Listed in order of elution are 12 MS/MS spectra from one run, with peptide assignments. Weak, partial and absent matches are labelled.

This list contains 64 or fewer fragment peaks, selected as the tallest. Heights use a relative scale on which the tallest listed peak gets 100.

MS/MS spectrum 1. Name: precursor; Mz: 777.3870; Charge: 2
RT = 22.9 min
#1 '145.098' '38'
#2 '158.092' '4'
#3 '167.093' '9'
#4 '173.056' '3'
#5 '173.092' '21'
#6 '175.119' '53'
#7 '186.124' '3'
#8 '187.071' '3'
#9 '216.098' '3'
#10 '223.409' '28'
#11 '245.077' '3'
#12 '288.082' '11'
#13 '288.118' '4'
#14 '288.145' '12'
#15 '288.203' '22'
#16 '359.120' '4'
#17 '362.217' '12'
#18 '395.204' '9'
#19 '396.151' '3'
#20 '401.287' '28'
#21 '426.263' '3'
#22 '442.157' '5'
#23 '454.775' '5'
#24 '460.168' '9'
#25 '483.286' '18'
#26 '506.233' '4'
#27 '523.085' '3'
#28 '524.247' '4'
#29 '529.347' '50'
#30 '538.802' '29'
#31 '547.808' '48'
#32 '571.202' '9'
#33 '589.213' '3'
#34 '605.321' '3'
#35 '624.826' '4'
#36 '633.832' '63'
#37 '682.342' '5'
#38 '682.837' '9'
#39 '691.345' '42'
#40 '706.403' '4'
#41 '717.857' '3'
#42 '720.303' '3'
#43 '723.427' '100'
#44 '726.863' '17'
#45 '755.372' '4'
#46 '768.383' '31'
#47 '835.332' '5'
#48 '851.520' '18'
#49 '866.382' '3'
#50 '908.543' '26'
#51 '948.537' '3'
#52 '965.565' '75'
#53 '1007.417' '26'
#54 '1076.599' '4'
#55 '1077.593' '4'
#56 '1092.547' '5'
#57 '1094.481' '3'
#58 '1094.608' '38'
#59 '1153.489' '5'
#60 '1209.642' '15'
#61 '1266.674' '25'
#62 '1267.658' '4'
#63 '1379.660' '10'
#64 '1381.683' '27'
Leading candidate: TADGDEGGKH[Carbamidomethyl]QLIR (confidence 0.90)
Precursor mass error: +0.0 ppm; Matched intensity: 86%; Cleavages seen: 13 of 13; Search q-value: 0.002
Fragment annotation: a2 at 145.098, y1-NH3 at 158.092, int DG at 173.056, b2 at 173.092, y1 at 175.119, int GK at 186.124, int AD at 187.071, int DE at 245.077, int DGD at 288.082, b3 at 288.118, y2 at 288.203, int ADGD at 359.120, y3 at 401.287, b5-H2O at 442.157, y7++ at 454.775, b5 at 460.168, y8++ at 483.286, y4 at 529.347, y9-H2O++ at 538.802, y9++ at 547.808, b6-H2O at 571.202, b6 at 589.213, y10++ at 605.321, y11-H2O++ at 624.826, y11++ at 633.832, y12-H2O++ at 682.342, y12-NH3++ at 682.837, y12++ at 691.345, y5-NH3 at 706.403, y13-H2O++ at 717.857, y5 at 723.427, y13++ at 726.863, precursor-H2O++ at 768.383, y6 at 851.520, y7 at 908.543, y8-NH3 at 948.537, y8 at 965.565, b10-H2O at 1007.417, y9-H2O at 1076.599, y9-H2O isotope at 1077.593, y9 at 1094.608, b11 at 1153.489, y10 at 1209.642, b13 at 1379.660, y12 at 1381.683

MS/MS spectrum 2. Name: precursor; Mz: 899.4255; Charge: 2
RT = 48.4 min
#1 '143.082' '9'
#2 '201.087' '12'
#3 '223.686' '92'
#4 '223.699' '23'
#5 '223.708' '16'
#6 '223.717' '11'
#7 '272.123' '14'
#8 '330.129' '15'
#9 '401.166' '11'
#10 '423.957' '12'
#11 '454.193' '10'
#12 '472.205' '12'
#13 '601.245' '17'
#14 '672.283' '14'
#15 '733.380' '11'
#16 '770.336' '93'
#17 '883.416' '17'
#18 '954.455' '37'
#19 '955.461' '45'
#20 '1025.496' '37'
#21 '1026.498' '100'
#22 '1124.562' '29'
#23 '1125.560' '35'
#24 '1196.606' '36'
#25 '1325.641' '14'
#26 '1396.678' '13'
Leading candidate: AAEEAEAVAAIPC[Carbamidomethyl]SGHGR at M+2 (confidence 0.99)
Matched intensity: 69%; Cleavages seen: 10 of 17; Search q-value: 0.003
Fragment annotation: b2 at 143.082, int AE at 201.087, b3 at 272.123, int AEE at 330.129, b4 at 401.166, b5-H2O at 454.193, b5 at 472.205, b6 at 601.245, b7 at 672.283, y7 at 770.336, y8 at 883.416, y9 at 954.455, y9 isotope at 955.461, y10 at 1025.496, b11 at 1026.498, y11 at 1124.562, y11 isotope at 1125.560

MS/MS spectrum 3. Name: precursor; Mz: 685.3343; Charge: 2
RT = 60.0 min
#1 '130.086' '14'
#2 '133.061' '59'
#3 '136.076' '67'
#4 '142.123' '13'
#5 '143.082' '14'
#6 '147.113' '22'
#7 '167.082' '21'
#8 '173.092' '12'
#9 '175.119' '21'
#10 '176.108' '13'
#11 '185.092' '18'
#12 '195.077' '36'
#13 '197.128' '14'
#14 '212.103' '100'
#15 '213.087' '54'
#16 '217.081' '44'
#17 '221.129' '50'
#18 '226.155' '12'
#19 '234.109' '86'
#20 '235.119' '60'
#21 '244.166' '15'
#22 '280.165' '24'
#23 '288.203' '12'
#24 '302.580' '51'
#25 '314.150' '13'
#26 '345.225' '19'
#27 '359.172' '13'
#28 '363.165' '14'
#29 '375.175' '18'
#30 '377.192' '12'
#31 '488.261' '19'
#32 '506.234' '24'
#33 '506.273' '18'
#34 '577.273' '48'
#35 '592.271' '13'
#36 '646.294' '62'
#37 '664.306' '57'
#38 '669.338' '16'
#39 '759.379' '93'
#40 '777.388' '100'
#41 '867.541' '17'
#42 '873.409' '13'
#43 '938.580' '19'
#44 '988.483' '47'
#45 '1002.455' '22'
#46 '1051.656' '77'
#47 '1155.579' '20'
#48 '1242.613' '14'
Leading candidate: AAEPHASIPNFTN at M+1 (confidence 0.99)
Matched intensity: 53%; Cleavages seen: 8 of 12; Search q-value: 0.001
Fragment annotation: y1 at 133.061, b2 at 143.082, int PN at 212.103, y2-NH3 at 217.081, y2 at 234.109, int PH at 235.119, int PNF at 359.172, y3-H2O at 363.165, b5 at 506.234, int PHASI at 506.273, b6 at 577.273, y5 at 592.271, b7-H2O at 646.294, b7 at 664.306, b8-H2O at 759.379, b8 at 777.388, b10 at 988.483

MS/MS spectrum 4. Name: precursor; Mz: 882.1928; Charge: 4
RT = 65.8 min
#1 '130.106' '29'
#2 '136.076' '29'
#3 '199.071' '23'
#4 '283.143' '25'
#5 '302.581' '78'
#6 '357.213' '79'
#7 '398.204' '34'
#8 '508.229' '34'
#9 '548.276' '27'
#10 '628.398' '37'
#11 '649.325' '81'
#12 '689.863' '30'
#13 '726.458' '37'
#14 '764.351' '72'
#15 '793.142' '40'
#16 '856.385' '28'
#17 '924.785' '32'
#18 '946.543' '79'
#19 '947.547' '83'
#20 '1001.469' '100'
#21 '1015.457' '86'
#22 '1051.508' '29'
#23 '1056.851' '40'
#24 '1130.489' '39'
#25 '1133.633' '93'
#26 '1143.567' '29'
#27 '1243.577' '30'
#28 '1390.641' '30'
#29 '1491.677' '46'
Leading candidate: LKDPN[Deamidated]GKPSGMIGVKPENAVTFIDNHDTGSTQR at M+1 (confidence 0.90)
Matched intensity: 54%; Cleavages seen: 11 of 32
Fragment annotation: b3 at 357.213, int PN[Deamidated]GK at 398.204, y9++ at 508.229, y5 at 548.276, y6 at 649.325, b14-NH3++ at 689.863, y7 at 764.351, y18++ at 1001.469, y9 at 1015.457, y30+++ at 1056.851, y10 at 1130.489, y21++ at 1143.567, y11 at 1243.577, y12 at 1390.641, y13 at 1491.677

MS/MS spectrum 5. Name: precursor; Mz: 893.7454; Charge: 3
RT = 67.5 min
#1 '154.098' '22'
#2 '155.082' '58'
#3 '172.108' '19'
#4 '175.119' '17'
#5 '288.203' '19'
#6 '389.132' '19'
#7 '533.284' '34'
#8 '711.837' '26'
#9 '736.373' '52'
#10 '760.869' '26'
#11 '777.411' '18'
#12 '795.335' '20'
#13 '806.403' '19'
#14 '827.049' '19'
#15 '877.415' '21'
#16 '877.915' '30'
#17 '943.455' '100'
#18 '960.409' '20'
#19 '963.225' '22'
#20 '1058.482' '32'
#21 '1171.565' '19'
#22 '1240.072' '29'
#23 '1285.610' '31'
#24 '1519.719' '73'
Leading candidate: QAPMC[Carbamidomethyl]TVHSFPHNIDHC[Carbamidomethyl]LTWAR at M+1 (confidence 0.99)
Matched intensity: 65%; Cleavages seen: 11 of 21; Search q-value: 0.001
Fragment annotation: a2 at 172.108, y1 at 175.119, int PMC[Carbamidomethyl] at 389.132, y4 at 533.284, y11++ at 711.837, y6 at 806.403, y20+++ at 827.049, y14++ at 877.415, y14++ isotope at 877.915, y7 at 943.455, y8 at 1058.482, y9 at 1171.565, y20++ at 1240.072, y10 at 1285.610, y12 at 1519.719

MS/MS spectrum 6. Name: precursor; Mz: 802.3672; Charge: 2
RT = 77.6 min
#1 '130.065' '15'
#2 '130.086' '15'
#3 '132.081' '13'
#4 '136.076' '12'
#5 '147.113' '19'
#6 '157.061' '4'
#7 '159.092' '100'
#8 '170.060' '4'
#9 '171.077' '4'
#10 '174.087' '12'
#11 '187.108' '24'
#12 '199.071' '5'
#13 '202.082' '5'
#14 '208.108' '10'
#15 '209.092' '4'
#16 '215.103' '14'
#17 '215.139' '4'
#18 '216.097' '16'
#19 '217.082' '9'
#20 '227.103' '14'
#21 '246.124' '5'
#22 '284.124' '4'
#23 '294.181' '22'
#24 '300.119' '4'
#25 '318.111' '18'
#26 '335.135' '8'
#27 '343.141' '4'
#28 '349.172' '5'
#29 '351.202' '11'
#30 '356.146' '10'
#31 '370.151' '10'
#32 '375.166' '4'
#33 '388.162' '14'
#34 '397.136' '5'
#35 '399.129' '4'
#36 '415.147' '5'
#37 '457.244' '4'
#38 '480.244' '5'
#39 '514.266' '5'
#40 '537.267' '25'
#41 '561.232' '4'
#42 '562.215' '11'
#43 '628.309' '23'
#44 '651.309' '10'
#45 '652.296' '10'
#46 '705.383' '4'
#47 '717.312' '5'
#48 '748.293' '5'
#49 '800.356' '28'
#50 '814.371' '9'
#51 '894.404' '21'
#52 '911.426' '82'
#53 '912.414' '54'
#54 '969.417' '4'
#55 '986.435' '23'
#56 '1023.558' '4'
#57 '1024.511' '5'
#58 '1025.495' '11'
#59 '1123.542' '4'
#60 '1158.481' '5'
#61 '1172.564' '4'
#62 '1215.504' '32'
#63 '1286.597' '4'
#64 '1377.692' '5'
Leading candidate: TN[Deamidated]TDFLPYNGEGFK (confidence 0.80); TNTDFLPYN[Deamidated]GEGFK (confidence 0.05)
Too few site-determining ions to place the modification firmly.
Fragment annotation, assuming the first: y1-NH3 at 130.086, imm. Y at 136.076, y1 at 147.113, b2-H2O at 199.071, b2 at 217.082, y2 at 294.181, b3-H2O at 300.119, int YNG at 335.135, y3 at 351.202, int PYN at 375.166, b4-H2O at 415.147, y4 at 480.244, y5 at 537.267, int PYNGE at 561.232, b5-H2O at 562.215, y6 at 651.309, y7 at 814.371, y8-NH3 at 894.404, y8 at 911.426, y9 at 1024.511, y11 at 1286.597

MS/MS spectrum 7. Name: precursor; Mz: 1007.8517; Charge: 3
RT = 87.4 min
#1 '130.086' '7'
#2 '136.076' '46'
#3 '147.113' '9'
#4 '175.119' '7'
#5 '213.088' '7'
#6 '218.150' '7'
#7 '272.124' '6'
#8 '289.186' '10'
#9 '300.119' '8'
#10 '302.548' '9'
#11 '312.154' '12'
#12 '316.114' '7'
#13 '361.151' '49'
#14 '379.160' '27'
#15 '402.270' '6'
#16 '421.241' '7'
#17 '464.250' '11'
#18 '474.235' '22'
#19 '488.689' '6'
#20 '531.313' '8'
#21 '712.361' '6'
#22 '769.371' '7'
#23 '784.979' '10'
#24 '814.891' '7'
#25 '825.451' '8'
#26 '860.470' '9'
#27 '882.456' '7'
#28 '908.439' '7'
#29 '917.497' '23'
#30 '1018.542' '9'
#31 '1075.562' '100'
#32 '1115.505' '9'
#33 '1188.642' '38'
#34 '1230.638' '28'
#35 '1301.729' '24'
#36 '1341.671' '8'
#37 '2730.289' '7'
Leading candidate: GGYTISDNSTGNKPDVILIGTGSELEIAAK at M+1 (confidence 0.85)
Matched intensity: 72%; Cleavages seen: 12 of 29; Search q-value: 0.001
Fragment annotation: y1-NH3 at 130.086, imm. Y at 136.076, y1 at 147.113, int PD at 213.088, y2 at 218.150, y3 at 289.186, int PDV at 312.154, b4-H2O at 361.151, b4 at 379.160, y4 at 402.270, b5-H2O at 474.235, y5 at 531.313, y8 at 860.470, b18-NH3++ at 908.439, y9 at 917.497, y10 at 1018.542, y11 at 1075.562, y12 at 1188.642, y13 at 1301.729

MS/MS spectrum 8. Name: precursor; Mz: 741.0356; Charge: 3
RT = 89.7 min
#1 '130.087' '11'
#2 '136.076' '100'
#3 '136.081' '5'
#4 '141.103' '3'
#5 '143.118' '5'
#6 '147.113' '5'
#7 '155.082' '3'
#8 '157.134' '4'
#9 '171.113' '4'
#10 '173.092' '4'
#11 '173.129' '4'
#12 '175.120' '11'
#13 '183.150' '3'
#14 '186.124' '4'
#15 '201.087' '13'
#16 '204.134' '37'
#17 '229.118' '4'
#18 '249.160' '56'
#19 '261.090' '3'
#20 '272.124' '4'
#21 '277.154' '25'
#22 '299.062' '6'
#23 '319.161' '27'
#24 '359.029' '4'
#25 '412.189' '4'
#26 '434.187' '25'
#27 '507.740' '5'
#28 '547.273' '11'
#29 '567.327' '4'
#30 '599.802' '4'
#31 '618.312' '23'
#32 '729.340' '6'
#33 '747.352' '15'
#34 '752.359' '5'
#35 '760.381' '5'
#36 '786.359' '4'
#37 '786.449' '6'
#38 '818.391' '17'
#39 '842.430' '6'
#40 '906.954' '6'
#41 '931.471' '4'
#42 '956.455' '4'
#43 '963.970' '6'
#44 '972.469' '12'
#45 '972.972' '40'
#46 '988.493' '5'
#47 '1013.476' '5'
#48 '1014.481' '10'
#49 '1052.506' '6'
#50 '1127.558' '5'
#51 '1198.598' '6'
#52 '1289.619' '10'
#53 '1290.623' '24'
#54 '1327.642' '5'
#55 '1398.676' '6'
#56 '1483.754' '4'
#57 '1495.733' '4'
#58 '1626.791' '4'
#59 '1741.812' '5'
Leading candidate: LYMEARPLEEGLAEAIDDGK at M+1 (confidence 0.99)
Matched intensity: 78%; Cleavages seen: 13 of 19; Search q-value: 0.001
Fragment annotation: y1-NH3 at 130.087, imm. Y at 136.076, int GL-CO at 143.118, y1 at 147.113, int GL at 171.113, int EA-CO at 173.092, y2-H2O at 186.124, int EA at 201.087, y2 at 204.134, int ID at 229.118, a2 at 249.160, int ME at 261.090, int AEA at 272.124, b2 at 277.154, y3 at 319.161, y4 at 434.187, y5 at 547.273, y6 at 618.312, y7-H2O at 729.340, y7 at 747.352, y8 at 818.391, y16++ at 842.430, y17++ at 906.954, y9 at 931.471, y18-NH3++ at 963.970, y18++ at 972.469, y18++ isotope at 972.972, y10 at 988.493, b11 at 1289.619, b11 isotope at 1290.623

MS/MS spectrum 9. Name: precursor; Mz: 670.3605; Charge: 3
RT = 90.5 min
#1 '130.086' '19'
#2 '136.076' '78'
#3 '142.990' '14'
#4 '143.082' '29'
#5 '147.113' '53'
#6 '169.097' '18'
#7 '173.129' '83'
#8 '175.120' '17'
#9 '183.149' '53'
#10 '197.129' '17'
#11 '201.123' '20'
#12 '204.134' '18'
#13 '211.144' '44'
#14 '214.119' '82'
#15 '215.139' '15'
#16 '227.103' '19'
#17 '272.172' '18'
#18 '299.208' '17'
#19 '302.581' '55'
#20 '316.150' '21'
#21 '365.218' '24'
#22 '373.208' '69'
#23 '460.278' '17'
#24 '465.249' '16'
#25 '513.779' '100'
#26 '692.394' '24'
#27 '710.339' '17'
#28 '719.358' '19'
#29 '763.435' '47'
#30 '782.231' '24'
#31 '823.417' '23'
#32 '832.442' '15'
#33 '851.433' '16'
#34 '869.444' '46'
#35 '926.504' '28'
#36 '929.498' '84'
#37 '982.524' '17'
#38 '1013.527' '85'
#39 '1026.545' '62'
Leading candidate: KFETLSYLPPLSDAELGK at M+1 (confidence 0.90)
Matched intensity: 41%; Cleavages seen: 7 of 17; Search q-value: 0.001
Fragment annotation: y1-NH3 at 130.086, imm. Y at 136.076, y1 at 147.113, y2 at 204.134, y3-H2O at 299.208, int LSD at 316.150, y9++ at 465.249, y10++ at 513.779, y7 at 719.358, y8 at 832.442, b7-H2O at 851.433, b7 at 869.444, y9 at 929.498, b8 at 982.524, y10 at 1026.545

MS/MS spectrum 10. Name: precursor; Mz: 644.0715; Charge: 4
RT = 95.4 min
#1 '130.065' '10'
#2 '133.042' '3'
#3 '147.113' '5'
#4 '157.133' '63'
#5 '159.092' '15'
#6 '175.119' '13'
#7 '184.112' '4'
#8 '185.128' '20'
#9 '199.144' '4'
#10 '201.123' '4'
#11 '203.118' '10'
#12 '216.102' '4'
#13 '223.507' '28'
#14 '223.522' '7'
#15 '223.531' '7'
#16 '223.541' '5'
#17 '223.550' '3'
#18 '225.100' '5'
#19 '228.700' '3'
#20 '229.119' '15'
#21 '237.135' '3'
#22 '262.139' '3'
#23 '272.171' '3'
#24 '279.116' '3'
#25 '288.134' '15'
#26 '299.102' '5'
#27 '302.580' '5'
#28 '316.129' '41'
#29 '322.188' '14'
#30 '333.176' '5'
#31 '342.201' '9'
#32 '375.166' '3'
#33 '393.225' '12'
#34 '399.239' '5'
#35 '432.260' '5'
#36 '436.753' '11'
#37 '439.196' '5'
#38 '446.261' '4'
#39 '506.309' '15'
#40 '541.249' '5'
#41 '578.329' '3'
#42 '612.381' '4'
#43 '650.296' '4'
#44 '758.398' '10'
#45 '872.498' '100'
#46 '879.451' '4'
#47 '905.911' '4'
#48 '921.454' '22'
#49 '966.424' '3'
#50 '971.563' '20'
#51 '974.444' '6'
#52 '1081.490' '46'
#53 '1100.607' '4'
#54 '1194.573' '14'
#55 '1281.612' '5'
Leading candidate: AILDLVHSVDNNSLC[Carbamidomethyl]YDHLAFR at M+1 (confidence 0.99)
Matched intensity: 41%; Cleavages seen: 12 of 21; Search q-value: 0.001
Fragment annotation: imm. C(cam) at 133.042, a2 at 157.133, y1 at 175.119, b2 at 185.128, y2 at 322.188, int ILD at 342.201, y3 at 393.225, int HSVD at 439.196, y4 at 506.309, y8++ at 541.249, y6 at 758.398, y15++ at 905.911, y7 at 921.454, y16++ at 974.444, y8 at 1081.490, y9 at 1194.573, y10 at 1281.612

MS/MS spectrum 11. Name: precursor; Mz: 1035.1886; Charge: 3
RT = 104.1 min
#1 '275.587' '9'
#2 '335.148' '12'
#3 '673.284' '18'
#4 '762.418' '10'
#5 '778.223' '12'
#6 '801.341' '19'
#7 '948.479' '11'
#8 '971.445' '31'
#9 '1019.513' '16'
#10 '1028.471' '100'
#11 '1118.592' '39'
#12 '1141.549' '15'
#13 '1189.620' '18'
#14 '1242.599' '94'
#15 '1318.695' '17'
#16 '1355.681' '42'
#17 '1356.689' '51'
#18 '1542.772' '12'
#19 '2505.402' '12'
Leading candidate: KLEFLMADAVAQGADSVITIGGIQSNHC[Carbamidomethyl]R at M+2 (confidence 0.90)
Matched intensity: 91%; Cleavages seen: 13 of 28; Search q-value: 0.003
Fragment annotation: y2 at 335.148, y5 at 673.284, b6 at 762.418, y6 at 801.341, b8 at 948.479, y8 at 971.445, b9 at 1019.513, y9 at 1028.471, b10 at 1118.592, y10 at 1141.549, b11 at 1189.620, y11 at 1242.599, y12 at 1355.681, b13-H2O at 1356.689, b15-H2O at 1542.772

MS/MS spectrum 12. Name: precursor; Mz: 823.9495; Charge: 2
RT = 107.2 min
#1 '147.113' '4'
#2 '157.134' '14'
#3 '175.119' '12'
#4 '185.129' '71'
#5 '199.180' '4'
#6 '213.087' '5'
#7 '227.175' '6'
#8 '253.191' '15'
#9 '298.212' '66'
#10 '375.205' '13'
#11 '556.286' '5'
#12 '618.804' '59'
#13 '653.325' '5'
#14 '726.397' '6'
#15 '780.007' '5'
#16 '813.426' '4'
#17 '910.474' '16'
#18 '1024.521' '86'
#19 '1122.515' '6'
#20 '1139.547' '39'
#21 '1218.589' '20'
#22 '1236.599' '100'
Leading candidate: LALLPN[Deamidated]GGPSGLFFSR (confidence 0.90)
Precursor mass error: +1.0 ppm; Matched intensity: 92%; Cleavages seen: 10 of 15
Fragment annotation: a2 at 157.134, y1 at 175.119, b2 at 185.129, int LL-CO at 199.180, int PN[Deamidated] at 213.087, int LL at 227.175, b3 at 298.212, y4 at 556.286, y12++ at 618.804, y6 at 726.397, y7 at 813.426, y8 at 910.474, y10 at 1024.521, y11-NH3 at 1122.515, y11 at 1139.547, y12-H2O at 1218.589, y12 at 1236.599

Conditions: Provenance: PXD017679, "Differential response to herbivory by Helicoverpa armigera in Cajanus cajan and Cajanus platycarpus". Origin (species): Cajanus cajan. Enzyme: trypsin. MS/MS acquired on Q Exactive HF.